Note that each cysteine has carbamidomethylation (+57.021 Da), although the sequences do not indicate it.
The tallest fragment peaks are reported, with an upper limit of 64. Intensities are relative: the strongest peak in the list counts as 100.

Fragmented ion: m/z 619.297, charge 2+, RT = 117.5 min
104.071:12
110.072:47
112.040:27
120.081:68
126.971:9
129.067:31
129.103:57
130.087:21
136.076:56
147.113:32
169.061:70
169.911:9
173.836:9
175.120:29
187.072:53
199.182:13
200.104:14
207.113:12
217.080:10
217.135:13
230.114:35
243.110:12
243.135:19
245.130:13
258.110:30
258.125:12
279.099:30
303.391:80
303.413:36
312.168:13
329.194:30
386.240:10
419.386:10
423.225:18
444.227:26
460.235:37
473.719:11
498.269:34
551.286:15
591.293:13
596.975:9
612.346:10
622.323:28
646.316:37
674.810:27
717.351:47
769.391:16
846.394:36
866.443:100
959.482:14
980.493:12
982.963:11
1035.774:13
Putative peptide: [Acetyl]-SGANPFAQFEK - 99%
Backbone bonds with an ion: 8 of 10; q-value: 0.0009; Precursor neutral mass: 1236.579 Da; Residues the ladder does not order: S1-G2, F9-E10
Assignments: immonium F (120.081), y1-H2O (129.103), y1-NH3 (130.087), y1 (147.113), b2-H2O (169.061), b2 (187.072), a3 (230.114), int GAN (243.110), b3 (258.110), y3 (423.225), int PFAQ (444.227), y4 (551.286), int PFAQF (591.293), y5 (622.323), y6 (769.391), y7 (866.443), y8 (980.493)

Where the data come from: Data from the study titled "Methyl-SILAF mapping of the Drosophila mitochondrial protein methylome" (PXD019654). Sample: Drosophila melanogaster. Peptides were generated by digestion with trypsin. Fragmentation: HCD.